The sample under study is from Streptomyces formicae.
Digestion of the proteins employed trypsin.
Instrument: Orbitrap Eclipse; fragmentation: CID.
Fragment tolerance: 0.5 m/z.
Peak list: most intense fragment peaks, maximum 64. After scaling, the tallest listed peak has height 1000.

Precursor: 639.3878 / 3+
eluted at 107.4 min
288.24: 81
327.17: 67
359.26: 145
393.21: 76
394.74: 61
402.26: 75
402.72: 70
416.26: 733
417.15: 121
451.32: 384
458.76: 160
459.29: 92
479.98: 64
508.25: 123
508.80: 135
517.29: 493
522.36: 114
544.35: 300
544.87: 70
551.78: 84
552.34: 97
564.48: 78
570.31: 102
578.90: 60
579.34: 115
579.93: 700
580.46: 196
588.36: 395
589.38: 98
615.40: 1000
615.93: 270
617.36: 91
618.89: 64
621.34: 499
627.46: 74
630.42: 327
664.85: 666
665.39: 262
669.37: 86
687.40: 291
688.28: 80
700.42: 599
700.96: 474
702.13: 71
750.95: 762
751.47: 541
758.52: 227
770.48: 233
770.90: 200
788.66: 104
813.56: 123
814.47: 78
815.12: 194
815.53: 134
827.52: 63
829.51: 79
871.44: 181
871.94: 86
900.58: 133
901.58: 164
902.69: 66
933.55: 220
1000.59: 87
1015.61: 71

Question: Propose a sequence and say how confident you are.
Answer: [TMTpro]-VALSLLGEAAVATGALR
Conf.: near certain, 99%

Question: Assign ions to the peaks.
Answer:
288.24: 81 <y2>
327.17: 67 <none>
359.26: 145 <y3>
393.21: 76 <none>
394.74: 61 <b5^2>
402.26: 75 <none>
402.72: 70 <none>
416.26: 733 <y4>
417.15: 121 <y4 iso1>
451.32: 384 <none>
458.76: 160 <none>
459.29: 92 <none>
479.98: 64 <none>
508.25: 123 <y11^2>
508.80: 135 <none>
517.29: 493 <y5>
522.36: 114 <none>
544.35: 300 <b8^2>
544.87: 70 <none>
551.78: 84 <none>
552.34: 97 <none>
564.48: 78 <none>
570.31: 102 <y6-18 or b3-18>
578.90: 60 <none>
579.34: 115 <none>
579.93: 700 <b9^2>
580.46: 196 <none>
588.36: 395 <y6 or b3>
589.38: 98 <none>
615.40: 1000 <b10^2>
615.93: 270 <none>
617.36: 91 <none>
618.89: 64 <none>
621.34: 499 <y13^2>
627.46: 74 <none>
630.42: 327 <none>
664.85: 666 <y14^2 or b11^2>
665.39: 262 <none>
669.37: 86 <y7-18>
687.40: 291 <y7>
688.28: 80 <y7 iso1>
700.42: 599 <b12^2>
700.96: 474 <none>
702.13: 71 <none>
750.95: 762 <b13^2>
751.47: 541 <none>
758.52: 227 <y8>
770.48: 233 <b5-18 or b14-18^2>
770.90: 200 <none>
788.66: 104 <b5>
813.56: 123 <none>
814.47: 78 <none>
815.12: 194 <b15^2>
815.53: 134 <none>
827.52: 63 <none>
829.51: 79 <y9>
871.44: 181 <b16^2>
871.94: 86 <none>
900.58: 133 <none>
901.58: 164 <b6>
902.69: 66 <b6 iso1>
933.55: 220 <none>
1000.59: 87 <none>
1015.61: 71 <y11>

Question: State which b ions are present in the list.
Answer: b5, b6, b8, b9, b10, b12, b13, b15 and b16.